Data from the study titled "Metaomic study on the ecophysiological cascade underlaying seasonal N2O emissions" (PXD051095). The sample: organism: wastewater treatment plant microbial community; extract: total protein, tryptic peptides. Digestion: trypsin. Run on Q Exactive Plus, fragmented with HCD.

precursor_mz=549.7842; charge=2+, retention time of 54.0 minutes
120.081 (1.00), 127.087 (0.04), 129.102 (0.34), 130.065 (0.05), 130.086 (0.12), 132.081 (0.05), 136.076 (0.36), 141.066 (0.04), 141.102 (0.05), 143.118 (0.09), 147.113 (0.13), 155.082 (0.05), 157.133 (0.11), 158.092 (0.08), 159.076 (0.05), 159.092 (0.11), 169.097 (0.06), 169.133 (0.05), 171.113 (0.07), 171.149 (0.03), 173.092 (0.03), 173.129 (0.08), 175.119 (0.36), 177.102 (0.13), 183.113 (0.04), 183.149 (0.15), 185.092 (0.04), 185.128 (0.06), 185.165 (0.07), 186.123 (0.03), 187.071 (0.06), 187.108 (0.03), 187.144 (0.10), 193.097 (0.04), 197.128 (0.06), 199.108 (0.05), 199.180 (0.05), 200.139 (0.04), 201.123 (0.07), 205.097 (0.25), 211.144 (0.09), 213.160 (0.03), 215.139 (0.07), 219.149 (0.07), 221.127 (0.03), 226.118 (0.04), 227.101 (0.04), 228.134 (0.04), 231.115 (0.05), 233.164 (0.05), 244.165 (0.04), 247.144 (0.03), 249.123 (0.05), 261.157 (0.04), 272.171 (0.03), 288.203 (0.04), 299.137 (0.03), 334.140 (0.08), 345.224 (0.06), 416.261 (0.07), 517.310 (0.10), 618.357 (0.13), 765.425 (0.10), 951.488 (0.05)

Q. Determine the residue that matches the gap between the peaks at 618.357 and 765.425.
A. Gap: 147.068 | Match: phenylalanine (F) | Residue mass: 147.068

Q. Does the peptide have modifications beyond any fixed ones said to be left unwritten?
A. No.

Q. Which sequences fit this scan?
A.
#1 FGEFTTAGIR [99%]

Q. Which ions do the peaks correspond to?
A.
120.081  Imm-F
143.118  internal GI-CO
155.082  internal TA-H2O
158.092  y1-NH3
159.076  internal GE-CO
171.113  internal GI
173.092  internal TA
175.119  y1
177.102  a2
187.071  internal GE
205.097  b2
221.127  internal FT-CO
231.115  internal FT-H2O
249.123  internal FT
288.203  y2
334.140  b3
345.224  y3
416.261  y4
517.310  y5
618.357  y6
765.425  y7
951.488  y9

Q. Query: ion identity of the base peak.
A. m/z 120.081 is Imm-F: the immonium ion of phenylalanine.